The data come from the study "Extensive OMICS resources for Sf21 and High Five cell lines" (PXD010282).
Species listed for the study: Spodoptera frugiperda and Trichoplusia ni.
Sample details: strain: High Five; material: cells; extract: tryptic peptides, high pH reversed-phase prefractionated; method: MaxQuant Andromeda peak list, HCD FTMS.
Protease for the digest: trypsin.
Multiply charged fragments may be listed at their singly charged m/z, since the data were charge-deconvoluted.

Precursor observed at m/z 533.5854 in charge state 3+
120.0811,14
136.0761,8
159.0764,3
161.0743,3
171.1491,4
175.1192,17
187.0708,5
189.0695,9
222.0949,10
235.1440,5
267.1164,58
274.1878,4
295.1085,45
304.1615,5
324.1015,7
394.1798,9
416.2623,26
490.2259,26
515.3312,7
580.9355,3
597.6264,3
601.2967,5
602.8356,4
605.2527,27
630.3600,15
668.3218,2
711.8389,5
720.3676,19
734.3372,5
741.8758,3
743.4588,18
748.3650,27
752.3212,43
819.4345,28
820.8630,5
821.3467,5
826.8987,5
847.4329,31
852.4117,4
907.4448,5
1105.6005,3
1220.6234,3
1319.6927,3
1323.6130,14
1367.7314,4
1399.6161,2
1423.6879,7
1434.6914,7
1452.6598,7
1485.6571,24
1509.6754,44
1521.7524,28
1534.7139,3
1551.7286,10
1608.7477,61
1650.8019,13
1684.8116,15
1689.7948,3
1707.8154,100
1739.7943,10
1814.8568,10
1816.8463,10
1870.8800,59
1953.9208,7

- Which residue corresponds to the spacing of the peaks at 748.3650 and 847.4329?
  Measured gap 99.0679 versus residue mass 99.0684: a match to valine (V).

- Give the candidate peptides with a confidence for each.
  LSERDFVFDGEER (0.95); else ISERDFVFDGEER (0.05)

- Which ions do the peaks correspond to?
  imm. F = 120.0811 | y1 = 175.1192 | y2 = 304.1615 | y4 = 490.2259 | b5 = 601.2967 | y5 = 605.2527 | a6 = 720.3676 | b6 = 748.3650 | y6 = 752.3212 | a7 = 819.4345 | b7 = 847.4329 | y12 = 1485.6571

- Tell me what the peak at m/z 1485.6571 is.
  The peak at m/z 1485.6571 belongs to y12, i.e. the last 12 residues (SERDFVFDGEER), charge 1+.

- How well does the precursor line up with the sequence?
  Against the calculated m/z of 533.5864, the error is -1.8 ppm.